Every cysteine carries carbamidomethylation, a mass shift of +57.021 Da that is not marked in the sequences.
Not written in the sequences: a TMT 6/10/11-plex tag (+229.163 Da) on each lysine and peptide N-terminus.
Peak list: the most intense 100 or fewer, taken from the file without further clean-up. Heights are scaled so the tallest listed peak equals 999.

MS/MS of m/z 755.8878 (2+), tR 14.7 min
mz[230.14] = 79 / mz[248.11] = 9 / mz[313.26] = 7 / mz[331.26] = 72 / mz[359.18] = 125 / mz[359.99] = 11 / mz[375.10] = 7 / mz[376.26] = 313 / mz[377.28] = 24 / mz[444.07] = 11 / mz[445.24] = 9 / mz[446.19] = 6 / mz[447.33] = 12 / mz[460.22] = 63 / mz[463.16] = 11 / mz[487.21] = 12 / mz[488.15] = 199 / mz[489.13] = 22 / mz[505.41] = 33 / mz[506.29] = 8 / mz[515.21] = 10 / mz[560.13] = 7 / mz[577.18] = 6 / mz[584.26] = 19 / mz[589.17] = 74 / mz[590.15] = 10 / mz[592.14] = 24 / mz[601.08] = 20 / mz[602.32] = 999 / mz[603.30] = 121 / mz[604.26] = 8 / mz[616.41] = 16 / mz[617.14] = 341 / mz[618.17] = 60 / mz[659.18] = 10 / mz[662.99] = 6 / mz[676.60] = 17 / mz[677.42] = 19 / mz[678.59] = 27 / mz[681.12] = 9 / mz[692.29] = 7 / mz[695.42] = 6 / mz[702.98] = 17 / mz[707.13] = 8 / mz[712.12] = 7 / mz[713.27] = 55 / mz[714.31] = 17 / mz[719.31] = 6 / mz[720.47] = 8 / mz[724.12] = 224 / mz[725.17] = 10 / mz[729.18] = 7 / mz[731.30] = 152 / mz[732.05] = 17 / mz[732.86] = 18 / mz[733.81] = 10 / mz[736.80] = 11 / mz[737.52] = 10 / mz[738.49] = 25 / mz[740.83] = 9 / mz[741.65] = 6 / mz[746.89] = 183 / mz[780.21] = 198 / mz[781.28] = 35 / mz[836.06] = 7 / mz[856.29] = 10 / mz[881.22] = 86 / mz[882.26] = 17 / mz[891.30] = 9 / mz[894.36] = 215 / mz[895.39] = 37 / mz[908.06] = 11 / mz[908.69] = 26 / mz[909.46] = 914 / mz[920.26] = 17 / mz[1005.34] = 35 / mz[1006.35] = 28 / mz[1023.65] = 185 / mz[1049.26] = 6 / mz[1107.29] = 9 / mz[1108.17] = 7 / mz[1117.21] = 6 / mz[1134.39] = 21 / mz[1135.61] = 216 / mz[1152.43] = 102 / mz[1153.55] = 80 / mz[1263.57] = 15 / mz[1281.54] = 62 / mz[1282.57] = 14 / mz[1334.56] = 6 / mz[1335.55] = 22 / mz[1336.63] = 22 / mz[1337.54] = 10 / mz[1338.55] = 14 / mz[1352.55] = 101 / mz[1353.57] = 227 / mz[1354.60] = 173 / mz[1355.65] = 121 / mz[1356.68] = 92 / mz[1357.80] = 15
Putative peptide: EEEYEPEK
Probability: 99%
Lower-ranked matches: none in contention
Elemental formula: C61[13C]8H105N11[15N]2O24; Theoretical neutral mass: 1509.7604 Da; Cleavages seen: 7 of 7; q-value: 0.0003; Protein: Microtubule-associated protein 1B (MAP1B, P46821); Protein's organism: Homo sapiens; Order taken from the database: none
Annotated peaks: 376.26 y1, 505.41 y2, 602.32 y3, 731.30 y4, 894.36 y5, 1023.65 y6, 1152.43 y7, 359.18 b1, 488.15 b2, 617.14 b3, 780.21 b4, 909.46 b5, 1135.61 b7, 713.27 y4-H2O, 1005.34 y6-H2O, 1134.39 y7-H2O, 331.26 a1, 460.22 a2, 589.17 a3, 746.89 p-H2O^2, 359.99 b1 13C, 377.28 y1 13C, 489.13 b2 13C, 506.29 y2 13C, 603.30 y3 13C, 618.17 b3 13C, 781.28 b4 13C, 895.39 y5 13C, 1153.55 y7 13C

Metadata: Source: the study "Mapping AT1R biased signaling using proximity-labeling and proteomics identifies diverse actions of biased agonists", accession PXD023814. Species of origin: Homo sapiens. Recorded for this sample: material: cells (streptavidin-enriched proximity-labeled proteins); genotype: doxycycline-inducible AT1R-APEX overexpression; extract: biotin-streptavidin enrichment; method: TMT multiplexed labeling, Orbitrap. The proteins underwent trypsin digestion. Fragment ions were generated by CID. MS2 resolution: low (0.5 m/z tolerance).